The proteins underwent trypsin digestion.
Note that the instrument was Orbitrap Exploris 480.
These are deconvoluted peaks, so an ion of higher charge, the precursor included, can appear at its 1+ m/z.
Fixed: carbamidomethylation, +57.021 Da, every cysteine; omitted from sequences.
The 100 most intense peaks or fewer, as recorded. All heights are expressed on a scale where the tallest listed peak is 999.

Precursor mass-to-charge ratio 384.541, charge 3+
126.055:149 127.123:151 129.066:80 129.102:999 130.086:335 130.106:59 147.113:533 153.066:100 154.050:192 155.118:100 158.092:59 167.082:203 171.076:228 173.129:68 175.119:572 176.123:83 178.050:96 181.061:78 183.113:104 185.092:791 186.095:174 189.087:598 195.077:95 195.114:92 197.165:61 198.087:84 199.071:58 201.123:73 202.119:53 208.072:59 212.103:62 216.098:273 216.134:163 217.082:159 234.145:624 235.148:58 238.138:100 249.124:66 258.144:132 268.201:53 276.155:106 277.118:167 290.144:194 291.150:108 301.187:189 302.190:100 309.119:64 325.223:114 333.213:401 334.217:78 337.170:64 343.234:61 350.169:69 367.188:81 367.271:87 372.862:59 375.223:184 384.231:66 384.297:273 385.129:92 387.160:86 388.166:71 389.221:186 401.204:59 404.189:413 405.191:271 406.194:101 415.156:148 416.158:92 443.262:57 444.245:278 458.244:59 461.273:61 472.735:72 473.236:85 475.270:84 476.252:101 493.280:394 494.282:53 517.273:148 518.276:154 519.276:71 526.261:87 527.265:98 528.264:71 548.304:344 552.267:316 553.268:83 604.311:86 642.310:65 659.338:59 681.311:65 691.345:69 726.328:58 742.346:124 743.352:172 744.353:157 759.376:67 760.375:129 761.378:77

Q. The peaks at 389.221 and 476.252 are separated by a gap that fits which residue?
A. They sit 87.031 apart, and that matches serine (S) (residue mass 87.032).

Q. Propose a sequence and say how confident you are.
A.
#1 KIM[+15.9949]SQSQVSK: 99%

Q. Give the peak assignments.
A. 147.113 -> y1 | 234.145 -> y2 | 333.213 -> y3 | 461.273 -> y4 | 548.304 -> y5 | 389.221 -> b3 | 195.114 -> b3 2+ | 476.252 -> b4 | 604.311 -> b5 | 691.345 -> b6 | 129.102 -> y1-H2O | 130.086 -> y1-NH3 | 216.134 -> y2-H2O | 443.262 -> y4-H2O | 444.245 -> y4-NH3 | 659.338 -> y6-NH3 | 325.223 -> b3-CH4SO | 458.244 -> b4-H2O | 337.170 -> b6-H2O 2+ | 401.204 -> b7-H2O 2+ | 130.106 -> y1-H2O 13C | 235.148 -> y2 13C | 334.217 -> y3 13C